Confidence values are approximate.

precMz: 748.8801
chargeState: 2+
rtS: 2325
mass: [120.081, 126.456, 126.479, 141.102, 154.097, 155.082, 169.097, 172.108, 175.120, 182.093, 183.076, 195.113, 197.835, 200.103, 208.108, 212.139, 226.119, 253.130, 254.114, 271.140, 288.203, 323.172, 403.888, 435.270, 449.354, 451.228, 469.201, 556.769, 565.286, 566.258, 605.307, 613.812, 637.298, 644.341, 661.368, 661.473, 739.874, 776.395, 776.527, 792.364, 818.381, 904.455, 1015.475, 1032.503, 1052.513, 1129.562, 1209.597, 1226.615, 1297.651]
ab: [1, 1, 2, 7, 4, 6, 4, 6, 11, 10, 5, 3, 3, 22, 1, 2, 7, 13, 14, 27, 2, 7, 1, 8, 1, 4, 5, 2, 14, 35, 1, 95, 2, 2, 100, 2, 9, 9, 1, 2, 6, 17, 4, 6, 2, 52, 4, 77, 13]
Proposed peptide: QAAPPQQDPEFLR
Reliability: near certain, 99%
Other candidates: -
Modified residues: none
Explained intensity: 95%
Backbone bonds with an ion: 10 of 12
Organism: Sordaria macrospora
Residues the ladder does not order: Q1-A2, P9-E10
Fragment matches:
- 175.120: y1
- 288.203: y2
- 435.270: y3
- 661.368: y5
- 776.395: y6
- 904.455: y7
- 1032.503: y8
- 1129.562: y9
- 565.286: y9++
- 1226.615: y10
- 613.812: y10++
- 1297.651: y11
- 200.103: b2
- 271.140: b3
- 644.341: y5-NH3
- 1015.475: y8-NH3
- 556.769: y9-NH3++
- 1209.597: y10-NH3
- 182.093: b2-H2O
- 183.076: b2-NH3
- 253.130: b3-H2O
- 254.114: b3-NH3
- 818.381: b8-H2O
- 172.108: a2
- 739.874: prec-H2O++
- 141.102: internal AP-CO
- 169.097: internal AP
- 195.113: internal PP
- 226.119: internal PQ
- 323.172: internal PPQ
- 451.228: internal PPQQ
- 469.201: internal PQQD
- 566.258: internal PPQQD
- 120.081: imm. F

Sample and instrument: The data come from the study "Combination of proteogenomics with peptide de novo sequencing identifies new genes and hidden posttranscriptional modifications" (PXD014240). The sample was obtained from Sordaria macrospora. Experimental condition: strain: R19027 (wild type); genotype: wild type; genome: PRJNA391581; material: mycelium; time: 7 days; medium: BMM liquid medium; method: trypsin digestion, pH 8. The protein sample was treated with trypsin for digestion.